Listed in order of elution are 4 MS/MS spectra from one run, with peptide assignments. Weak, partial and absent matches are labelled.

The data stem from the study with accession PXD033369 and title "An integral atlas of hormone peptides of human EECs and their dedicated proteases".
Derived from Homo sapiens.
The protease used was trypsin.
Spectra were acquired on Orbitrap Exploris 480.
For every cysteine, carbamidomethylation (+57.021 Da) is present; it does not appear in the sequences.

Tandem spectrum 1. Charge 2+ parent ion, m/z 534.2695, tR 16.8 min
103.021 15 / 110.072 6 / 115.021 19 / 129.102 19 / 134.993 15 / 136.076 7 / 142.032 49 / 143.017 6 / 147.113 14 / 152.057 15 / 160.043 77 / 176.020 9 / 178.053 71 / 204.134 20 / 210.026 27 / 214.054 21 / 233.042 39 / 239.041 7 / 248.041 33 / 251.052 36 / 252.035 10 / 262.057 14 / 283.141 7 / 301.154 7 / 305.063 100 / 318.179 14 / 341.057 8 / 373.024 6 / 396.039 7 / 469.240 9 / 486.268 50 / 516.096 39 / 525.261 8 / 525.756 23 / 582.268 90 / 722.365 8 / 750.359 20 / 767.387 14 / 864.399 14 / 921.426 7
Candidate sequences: {"RYFDPANGK": 0.99}
Molecular formula: C48H70N14O14 | Backbone bonds with an ion: 5 of 8 | Order not fixed by the main ion series: R1-F3, P5-A6
Explained peaks:
b(4): 582.268
y(5): 486.268
parent-NH3²⁺: 525.756
b(6): 750.359
y(2): 204.134
y(1)-H2O: 129.102
b(7): 864.399
y(1): 147.113
y(3): 318.179
y(5)-NH3: 469.240
parent-H2O²⁺: 525.261
a(6): 722.365
y(6)²⁺: 301.154
int(PAN): 283.141
imm(Y): 136.076
b(8): 921.426

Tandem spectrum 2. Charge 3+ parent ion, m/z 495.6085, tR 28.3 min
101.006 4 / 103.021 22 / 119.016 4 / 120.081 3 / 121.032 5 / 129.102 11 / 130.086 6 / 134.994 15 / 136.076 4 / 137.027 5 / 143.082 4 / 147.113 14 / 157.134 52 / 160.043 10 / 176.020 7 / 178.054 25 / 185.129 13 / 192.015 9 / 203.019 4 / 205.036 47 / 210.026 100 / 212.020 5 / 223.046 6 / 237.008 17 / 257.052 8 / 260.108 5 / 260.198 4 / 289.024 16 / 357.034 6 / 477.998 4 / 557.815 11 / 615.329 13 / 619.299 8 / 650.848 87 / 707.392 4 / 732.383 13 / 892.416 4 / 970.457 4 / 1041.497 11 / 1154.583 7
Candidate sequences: {"AIADAEQRGELAIK": 0.90, "AIADAEQRGELALK": 0.05}
Mass alone cannot separate the I and L versions.
Molecular formula: C63H109N19O22 | Backbone bonds with an ion: 8 of 13 | Order not fixed by the main ion series: A5-E10
Explained peaks, assuming the first:
y(12)²⁺: 650.848
a(2): 157.134
y(1): 147.113
b(2): 185.129
y(11)²⁺: 615.329
y(10)²⁺: 557.815
b(10): 1041.497
y(1)-H2O: 129.102
b(11): 1154.583
y(1)-NH3: 130.086
y(2): 260.198
y(13)²⁺: 707.392

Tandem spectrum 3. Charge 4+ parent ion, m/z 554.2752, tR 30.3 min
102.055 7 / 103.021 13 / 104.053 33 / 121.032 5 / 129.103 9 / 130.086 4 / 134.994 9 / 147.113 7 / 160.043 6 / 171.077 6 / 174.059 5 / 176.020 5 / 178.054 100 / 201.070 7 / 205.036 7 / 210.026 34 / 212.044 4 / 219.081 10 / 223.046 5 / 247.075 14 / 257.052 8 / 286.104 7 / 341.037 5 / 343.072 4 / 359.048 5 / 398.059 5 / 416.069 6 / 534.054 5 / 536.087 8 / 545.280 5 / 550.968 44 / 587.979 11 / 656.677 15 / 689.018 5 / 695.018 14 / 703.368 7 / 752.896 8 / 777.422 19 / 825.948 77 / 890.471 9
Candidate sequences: {"MDSTEPPYSQK(+14.02)RYEEIVK": 0.30}
Explained peaks:
y(13)²⁺: 825.948
y(13)³⁺: 550.968
imm(M): 104.053
y(12)²⁺: 777.422
y(16)³⁺: 656.677
y(17)³⁺: 695.018
b(2): 247.075
a(2): 219.081
y(1)-H2O: 129.103
y(14)²⁺: 890.471
y(1): 147.113
imm(E): 102.055
y(1)-NH3: 130.086

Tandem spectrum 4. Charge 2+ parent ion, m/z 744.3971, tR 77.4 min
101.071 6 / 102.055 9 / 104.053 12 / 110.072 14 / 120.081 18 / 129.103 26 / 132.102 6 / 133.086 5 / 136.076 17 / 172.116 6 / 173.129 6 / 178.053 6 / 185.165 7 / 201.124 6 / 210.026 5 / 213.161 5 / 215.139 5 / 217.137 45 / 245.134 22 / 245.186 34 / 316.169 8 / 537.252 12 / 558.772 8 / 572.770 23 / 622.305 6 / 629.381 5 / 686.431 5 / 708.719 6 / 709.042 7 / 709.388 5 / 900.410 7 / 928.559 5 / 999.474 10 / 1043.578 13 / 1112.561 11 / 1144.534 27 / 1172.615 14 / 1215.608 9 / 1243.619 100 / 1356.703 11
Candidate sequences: {"MLAEDELRDAVLL": 0.99}
Molecular formula: C64H110N16O22S | Backbone bonds with an ion: 9 of 12 | Order not fixed by the main ion series: M1-L2, E6-L7, R8-D9
Explained peaks:
b(11): 1243.619
a(2): 217.137
y(2): 245.186
b(10): 1144.534
b(10)²⁺: 572.770
b(2): 245.134
y(10): 1172.615
y(9): 1043.578
b(9)²⁺: 537.252
imm(M): 104.053
b(12): 1356.703
imm(E): 102.055
a(11): 1215.608
b(3): 316.169
int(VL-CO): 185.165
b(11)²⁺: 622.305
y(1): 132.102
y(6): 686.431
y(8): 928.559
int(VL): 213.161